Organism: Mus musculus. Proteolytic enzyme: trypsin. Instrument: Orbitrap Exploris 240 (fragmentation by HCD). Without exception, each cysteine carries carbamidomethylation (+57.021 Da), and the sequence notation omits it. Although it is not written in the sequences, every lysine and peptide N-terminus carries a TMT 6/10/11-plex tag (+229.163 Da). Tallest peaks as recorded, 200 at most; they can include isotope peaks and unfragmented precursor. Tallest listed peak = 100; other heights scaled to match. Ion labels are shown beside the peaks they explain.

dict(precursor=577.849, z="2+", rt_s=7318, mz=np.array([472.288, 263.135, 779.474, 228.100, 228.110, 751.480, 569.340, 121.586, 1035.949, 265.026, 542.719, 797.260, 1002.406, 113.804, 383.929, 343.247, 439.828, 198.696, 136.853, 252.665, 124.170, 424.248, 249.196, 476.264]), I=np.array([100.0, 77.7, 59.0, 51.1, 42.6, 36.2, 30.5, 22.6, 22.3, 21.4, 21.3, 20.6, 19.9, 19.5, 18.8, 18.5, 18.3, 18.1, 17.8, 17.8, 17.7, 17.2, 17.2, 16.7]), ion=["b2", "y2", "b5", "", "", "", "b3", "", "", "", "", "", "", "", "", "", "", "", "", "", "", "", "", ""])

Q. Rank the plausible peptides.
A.
1) LEPPLIPF	95%

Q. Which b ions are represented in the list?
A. b2, b3 and b5.